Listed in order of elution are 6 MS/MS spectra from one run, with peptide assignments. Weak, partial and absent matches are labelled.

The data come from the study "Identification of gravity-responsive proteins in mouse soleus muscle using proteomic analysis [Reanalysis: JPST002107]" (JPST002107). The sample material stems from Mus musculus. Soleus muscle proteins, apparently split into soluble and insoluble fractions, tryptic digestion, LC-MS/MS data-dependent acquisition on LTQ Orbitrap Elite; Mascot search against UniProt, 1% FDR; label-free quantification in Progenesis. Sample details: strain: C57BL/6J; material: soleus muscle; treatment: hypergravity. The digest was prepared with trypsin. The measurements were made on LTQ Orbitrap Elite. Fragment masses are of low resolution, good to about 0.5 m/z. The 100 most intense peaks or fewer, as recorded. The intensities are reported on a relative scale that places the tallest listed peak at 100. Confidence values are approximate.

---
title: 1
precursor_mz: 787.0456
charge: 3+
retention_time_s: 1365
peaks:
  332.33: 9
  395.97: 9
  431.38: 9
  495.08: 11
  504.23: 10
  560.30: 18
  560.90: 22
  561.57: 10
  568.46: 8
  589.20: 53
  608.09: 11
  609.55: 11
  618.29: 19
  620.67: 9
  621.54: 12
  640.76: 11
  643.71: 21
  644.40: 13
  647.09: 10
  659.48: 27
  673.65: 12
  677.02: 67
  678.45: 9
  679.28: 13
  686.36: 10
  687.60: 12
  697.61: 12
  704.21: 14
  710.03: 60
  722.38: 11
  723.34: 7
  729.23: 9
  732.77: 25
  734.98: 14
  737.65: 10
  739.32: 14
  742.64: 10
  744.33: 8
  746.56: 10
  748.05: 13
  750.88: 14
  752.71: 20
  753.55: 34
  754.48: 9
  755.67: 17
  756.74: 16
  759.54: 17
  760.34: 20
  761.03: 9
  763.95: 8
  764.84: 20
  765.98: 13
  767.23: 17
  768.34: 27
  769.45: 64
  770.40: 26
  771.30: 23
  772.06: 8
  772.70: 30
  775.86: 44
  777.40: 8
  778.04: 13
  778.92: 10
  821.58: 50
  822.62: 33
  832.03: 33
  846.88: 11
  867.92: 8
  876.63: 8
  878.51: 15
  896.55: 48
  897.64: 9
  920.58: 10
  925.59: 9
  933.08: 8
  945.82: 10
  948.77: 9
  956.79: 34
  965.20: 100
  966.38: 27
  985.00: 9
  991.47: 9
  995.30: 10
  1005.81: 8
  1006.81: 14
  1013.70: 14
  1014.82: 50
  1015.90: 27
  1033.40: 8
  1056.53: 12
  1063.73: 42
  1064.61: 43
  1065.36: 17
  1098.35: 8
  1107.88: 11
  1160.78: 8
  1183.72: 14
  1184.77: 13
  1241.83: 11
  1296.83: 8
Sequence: TMVVHEK(cam)QDDLGKGGNEESTK [doubtful, 35%]; or TMVVHEKQD(cam)DLGKGGNEESTK [doubtful, 15%]; or TMVVHEKQDD(cam)LGKGGNEESTK [doubtful, 10%]; or TMVVHE(cam)KQDDLGKGGNEESTK [doubtful, 5%]
The fragments leave the site open.
Measured neutral mass: 2358.115 Da
Peak assignments, taking the likeliest candidate: 560.30 (y11(2+)) | 677.02 (y18(3+) or b11(2+)) | 679.28 (b6-H2O) | 710.03 (y19(3+)) | 739.32 (y14(2+)) | 753.55 (y20(3+)) | 821.58 (y8) | 822.62 (y8 13C) | 832.03 (y15(2+)) | 896.55 (y16(2+)) | 948.77 (b17(2+)) | 965.20 (y17(2+)) | 1014.82 (y18(2+)) | 1056.53 (b19(2+)) | 1063.73 (y19(2+))

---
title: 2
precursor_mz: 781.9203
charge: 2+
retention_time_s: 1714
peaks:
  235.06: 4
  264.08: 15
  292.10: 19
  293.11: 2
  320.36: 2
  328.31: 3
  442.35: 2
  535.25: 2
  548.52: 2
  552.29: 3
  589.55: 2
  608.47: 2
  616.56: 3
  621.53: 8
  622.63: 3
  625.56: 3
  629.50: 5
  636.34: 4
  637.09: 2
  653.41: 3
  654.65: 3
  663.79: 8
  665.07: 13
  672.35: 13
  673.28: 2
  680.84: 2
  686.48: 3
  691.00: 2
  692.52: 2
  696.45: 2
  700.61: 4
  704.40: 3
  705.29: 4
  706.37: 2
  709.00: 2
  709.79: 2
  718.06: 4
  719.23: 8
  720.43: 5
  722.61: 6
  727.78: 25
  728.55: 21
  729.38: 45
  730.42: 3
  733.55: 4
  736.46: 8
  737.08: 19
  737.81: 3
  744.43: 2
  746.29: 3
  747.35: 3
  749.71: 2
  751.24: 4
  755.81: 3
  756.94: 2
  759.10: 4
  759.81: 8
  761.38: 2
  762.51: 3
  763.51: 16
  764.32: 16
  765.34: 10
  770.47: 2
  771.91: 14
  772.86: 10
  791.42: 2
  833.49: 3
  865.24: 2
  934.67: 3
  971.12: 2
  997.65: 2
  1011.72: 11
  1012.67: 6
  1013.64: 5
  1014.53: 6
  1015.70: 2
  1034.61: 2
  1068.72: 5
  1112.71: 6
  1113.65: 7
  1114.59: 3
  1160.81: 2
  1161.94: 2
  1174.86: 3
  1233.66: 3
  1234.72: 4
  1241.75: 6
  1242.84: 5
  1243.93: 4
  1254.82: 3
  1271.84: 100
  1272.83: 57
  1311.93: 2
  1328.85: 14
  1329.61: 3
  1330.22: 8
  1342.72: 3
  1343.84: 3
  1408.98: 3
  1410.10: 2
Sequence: no reliable match
Measured neutral mass: 1561.826 Da

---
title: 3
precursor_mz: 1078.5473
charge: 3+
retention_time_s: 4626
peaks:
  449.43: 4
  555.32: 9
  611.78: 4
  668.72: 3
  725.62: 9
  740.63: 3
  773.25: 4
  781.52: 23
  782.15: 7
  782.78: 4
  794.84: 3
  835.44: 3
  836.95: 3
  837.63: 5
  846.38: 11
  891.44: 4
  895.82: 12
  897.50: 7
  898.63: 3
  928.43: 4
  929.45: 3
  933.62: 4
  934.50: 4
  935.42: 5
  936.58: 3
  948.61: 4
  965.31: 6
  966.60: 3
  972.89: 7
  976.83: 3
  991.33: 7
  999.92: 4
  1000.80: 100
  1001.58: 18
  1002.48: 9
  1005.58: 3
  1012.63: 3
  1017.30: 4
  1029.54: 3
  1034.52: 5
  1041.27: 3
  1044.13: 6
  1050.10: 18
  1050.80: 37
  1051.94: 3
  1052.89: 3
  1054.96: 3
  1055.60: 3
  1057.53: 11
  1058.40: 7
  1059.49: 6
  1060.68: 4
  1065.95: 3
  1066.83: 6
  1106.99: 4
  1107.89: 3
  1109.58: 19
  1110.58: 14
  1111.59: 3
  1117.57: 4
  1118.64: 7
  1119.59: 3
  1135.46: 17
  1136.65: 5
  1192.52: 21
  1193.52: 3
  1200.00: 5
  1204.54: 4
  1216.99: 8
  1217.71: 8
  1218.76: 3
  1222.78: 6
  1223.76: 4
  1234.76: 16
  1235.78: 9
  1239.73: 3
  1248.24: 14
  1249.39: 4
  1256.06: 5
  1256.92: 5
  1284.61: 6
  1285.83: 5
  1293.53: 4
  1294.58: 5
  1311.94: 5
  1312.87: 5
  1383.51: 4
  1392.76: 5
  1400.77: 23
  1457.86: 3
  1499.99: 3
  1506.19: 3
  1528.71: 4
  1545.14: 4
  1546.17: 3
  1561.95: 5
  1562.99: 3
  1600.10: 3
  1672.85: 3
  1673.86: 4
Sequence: YASIC(cam)QQNGIVPIVEPEILPDGDH(cam)DLKR [doubtful, 25%]; or YASIC(cam)QQNGIVPIVEPEILPDGDHDLK(cam)R [doubtful, 25%]; or YASIC(cam)QQNGIVPIVEPEILPDGDHD(cam)LKR [doubtful, 15%]; or YASIC(cam)QQNGIVPIVEPEILPDGD(cam)HDLKR [doubtful, 5%]
The fragments leave the site open.
Measured neutral mass: 3232.620 Da
Peak assignments, taking the likeliest candidate: 555.32 (y9(2+)) | 725.62 (y5) | 781.52 (y13(2+)) | 846.38 (y14(2+)) | 895.82 (y15(2+)) | 897.50 (y7) | 898.63 (y7 13C) | 965.31 (b8) | 1000.80 (y17(2+) or y26(3+)) | 1012.63 (y8) | 1050.10 (y18(2+)) | 1109.58 (y9) | 1110.58 (y9 13C) | 1117.57 (b10-H2O) | 1135.46 (b10 or y20(2+)) | 1192.52 (y21(2+)) | 1217.71 (b11-NH3) | 1218.76 (b11-NH3 13C) | 1222.78 (y10) | 1223.76 (y10 13C) | 1234.76 (b11) | 1235.78 (b11 13C) | 1561.95 (y13) | 1562.99 (y13 13C)

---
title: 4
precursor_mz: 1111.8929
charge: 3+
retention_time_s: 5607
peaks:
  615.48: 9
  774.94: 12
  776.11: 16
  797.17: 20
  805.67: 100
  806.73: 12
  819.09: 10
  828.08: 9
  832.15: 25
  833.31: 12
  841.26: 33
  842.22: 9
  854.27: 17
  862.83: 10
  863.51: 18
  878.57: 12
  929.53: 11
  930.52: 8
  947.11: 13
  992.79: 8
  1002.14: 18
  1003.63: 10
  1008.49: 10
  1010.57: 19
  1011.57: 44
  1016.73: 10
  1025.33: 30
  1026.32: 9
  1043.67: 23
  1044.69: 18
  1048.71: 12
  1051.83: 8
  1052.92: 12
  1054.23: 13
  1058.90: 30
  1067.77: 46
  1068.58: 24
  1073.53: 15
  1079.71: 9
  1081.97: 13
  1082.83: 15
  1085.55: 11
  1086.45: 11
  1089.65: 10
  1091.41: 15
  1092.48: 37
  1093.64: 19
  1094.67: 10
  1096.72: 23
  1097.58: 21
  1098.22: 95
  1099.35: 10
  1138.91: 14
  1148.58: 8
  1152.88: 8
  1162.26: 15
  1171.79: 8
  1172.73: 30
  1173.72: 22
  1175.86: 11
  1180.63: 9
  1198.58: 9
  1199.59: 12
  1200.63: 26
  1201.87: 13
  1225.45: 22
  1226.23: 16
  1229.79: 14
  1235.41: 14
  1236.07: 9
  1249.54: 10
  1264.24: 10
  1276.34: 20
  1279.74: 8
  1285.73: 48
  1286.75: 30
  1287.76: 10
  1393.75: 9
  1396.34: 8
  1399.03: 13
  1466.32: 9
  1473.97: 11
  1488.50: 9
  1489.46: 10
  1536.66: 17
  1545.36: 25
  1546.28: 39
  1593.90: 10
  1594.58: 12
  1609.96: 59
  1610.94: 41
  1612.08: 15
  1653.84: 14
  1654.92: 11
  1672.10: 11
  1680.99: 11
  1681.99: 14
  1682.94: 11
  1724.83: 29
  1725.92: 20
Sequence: AK(carb)YGKDATNVGDEGGFAPNILENNEALELLK [doubtful, 30%]; or AKYGK(carb)DATNVGDEGGFAPNILENNEALELLK [doubtful, 5%]
The fragments leave the site open.
Measured neutral mass: 3332.657 Da
Peak assignments, taking the likeliest candidate: 615.48 (y5) | 805.67 (y14(2+)) | 841.26 (y15(2+)) | 878.57 (b8) | 929.53 (y8) | 930.52 (y8 13C) | 1025.33 (b20(2+)) | 1043.67 (y9) | 1044.69 (y9 13C) | 1148.58 (b11) | 1171.79 (y22(2+)) | 1172.73 (y10) | 1173.72 (y10 13C) | 1285.73 (y11) | 1286.75 (y11 13C) | 1546.28 (y29(2+)) | 1594.58 (b30(2+)) | 1609.96 (y14) | 1610.94 (y14 13C) | 1653.84 (b16) | 1654.92 (b16 13C) | 1680.99 (y15) | 1724.83 (b17) | 1725.92 (b17 13C)

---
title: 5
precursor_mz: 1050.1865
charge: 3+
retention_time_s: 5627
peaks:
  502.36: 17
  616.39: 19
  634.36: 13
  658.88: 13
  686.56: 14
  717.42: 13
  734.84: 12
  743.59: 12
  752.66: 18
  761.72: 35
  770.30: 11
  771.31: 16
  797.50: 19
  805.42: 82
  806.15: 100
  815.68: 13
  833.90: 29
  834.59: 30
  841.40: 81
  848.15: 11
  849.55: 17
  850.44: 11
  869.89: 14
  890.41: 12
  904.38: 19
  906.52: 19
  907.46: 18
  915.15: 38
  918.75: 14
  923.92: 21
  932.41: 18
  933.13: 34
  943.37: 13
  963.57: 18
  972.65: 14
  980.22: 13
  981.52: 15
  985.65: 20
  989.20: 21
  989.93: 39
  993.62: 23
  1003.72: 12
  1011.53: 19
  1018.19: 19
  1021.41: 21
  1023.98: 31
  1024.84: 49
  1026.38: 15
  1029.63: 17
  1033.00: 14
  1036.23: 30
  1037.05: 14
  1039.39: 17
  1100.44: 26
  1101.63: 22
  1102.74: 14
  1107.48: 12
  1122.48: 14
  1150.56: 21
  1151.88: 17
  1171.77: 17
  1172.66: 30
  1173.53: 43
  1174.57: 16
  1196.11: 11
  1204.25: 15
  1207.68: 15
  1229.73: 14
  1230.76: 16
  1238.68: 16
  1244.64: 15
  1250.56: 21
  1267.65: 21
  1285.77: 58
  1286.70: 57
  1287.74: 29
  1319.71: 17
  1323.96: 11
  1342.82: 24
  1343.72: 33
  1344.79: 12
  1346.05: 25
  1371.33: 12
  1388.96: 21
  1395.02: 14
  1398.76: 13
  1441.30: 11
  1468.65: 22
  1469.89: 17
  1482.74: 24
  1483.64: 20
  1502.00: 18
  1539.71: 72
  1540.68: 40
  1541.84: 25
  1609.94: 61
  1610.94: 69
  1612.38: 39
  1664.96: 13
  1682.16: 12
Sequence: YGKDATNVGDE(cam)GGFAPNILENNEALELLK [doubtful, 35%]; or YGKDATNVGD(cam)EGGFAPNILENNEALELLK [doubtful, 15%]; or YGK(cam)DATNVGDEGGFAPNILENNEALELLK [doubtful, 10%]; or YGKD(cam)ATNVGDEGGFAPNILENNEALELLK [doubtful, 5%]
The fragments leave the site open.
Measured neutral mass: 3147.538 Da
Peak assignments, taking the likeliest candidate: 502.36 (y4) | 686.56 (y6) | 734.84 (b14(2+)) | 770.30 (b15(2+)) | 805.42 (y14(2+)) | 815.68 (y7) | 841.40 (y15(2+)) | 849.55 (b8) | 850.44 (b8 13C) | 906.52 (b9) | 932.41 (b18(2+)) | 943.37 (y17(2+)) | 989.20 (b19(2+)) | 1021.41 (b10) | 1122.48 (y20(2+)) | 1150.56 (y21(2+)) | 1172.66 (y10) | 1207.68 (b11) | 1267.65 (b24(2+) or y11-H2O) | 1285.77 (y11) | 1286.70 (y11 13C) | 1388.96 (b26(2+)) | 1398.76 (y12) | 1468.65 (b14) | 1502.00 (b28(2+)) | 1539.71 (b15) | 1540.68 (b15 13C) | 1609.94 (y14) | 1610.94 (y14 13C)

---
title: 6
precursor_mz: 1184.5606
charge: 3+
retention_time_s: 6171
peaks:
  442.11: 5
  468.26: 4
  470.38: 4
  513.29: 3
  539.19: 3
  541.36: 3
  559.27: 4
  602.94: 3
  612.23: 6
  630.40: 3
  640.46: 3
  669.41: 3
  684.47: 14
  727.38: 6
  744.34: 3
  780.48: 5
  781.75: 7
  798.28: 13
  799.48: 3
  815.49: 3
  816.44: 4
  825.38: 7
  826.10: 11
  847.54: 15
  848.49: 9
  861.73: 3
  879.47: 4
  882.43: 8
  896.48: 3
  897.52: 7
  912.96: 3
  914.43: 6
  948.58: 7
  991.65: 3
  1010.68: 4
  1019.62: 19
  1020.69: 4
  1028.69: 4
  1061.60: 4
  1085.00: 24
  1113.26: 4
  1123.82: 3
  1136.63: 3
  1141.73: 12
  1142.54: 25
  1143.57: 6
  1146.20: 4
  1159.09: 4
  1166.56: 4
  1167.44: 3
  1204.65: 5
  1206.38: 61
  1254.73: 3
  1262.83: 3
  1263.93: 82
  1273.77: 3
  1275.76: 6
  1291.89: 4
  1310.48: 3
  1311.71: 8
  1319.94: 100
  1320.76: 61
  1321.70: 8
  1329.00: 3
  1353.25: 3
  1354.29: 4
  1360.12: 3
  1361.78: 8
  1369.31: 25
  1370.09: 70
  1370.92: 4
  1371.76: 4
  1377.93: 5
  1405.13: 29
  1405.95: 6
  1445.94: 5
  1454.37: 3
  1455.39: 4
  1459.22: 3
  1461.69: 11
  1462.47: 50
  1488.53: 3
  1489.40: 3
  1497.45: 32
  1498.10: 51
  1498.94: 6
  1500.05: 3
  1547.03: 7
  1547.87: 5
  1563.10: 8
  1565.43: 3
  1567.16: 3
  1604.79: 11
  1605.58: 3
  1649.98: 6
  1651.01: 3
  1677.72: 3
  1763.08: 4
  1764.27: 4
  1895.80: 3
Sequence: AEGSDVANAVLDGADC(cam)IMLSGETAK(cam)GDYPLEAVR [tentative, 60%]; or AEGSDVANAVLDGADC(cam)IMLSGETAKGD(cam)YPLEAVR [doubtful, 15%]
The fragments leave the site open.
Measured neutral mass: 3550.660 Da
Peak assignments, taking the likeliest candidate: 541.36 (b6-H2O) | 559.27 (b6) | 630.40 (b7) | 684.47 (y6) | 727.38 (b8-NH3) | 744.34 (b8) | 798.28 (y22-H2O(3+) or b9-NH3) | 815.49 (b9) | 847.54 (y7) | 848.49 (y7 13C) | 882.43 (y16(2+)) | 896.48 (b10-H2O) | 914.43 (b10) | 1019.62 (y9) | 1020.69 (y9 13C) | 1141.73 (y20(2+)) | 1142.54 (b12) | 1143.57 (b12 13C) | 1204.65 (y10) | 1275.76 (y11) | 1319.94 (y24(2+)) | 1353.25 (b27(2+)) | 1369.31 (y25(2+)) | 1405.13 (y26(2+)) | 1461.69 (y27(2+)) | 1497.45 (y28(2+)) | 1547.03 (y29(2+)) | 1649.98 (y15) | 1651.01 (y15 13C) | 1763.08 (y16) | 1764.27 (y16 13C)